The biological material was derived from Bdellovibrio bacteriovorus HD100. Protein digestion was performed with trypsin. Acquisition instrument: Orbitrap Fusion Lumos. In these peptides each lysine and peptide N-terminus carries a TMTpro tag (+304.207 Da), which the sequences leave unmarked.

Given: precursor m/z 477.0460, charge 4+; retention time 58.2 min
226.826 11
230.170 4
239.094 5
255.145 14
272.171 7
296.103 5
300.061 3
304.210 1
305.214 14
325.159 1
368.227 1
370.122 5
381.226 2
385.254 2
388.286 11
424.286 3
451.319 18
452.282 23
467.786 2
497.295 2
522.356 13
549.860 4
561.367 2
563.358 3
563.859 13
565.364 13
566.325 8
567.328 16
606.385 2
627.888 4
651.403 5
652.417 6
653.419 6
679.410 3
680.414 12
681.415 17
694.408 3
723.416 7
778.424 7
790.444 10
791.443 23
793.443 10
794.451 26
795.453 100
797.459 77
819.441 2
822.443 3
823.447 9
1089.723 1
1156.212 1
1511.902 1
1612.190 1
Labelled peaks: y1 = 451.319, y2 = 522.356, y3 = 651.403, y5++ = 606.385, b1 = 452.282, b2 = 565.364, b3 = 694.408, b4++ = 563.859, b5++ = 627.888, y4-H2O++ = 381.226, a1 = 424.286, cleaved tag = 305.214
Match: FLEKQEAK (0.99)
Modified residues: only the fixed ones
Molecular formula: C69[13C]21H148N14[15N]6O23
Theoretical neutral mass: 1904.1553 Da
Mass error: -0.2 ppm
Matched intensity: 21%
Taxon: Bdellovibrio bacteriovorus
Order not shown by the fragments: none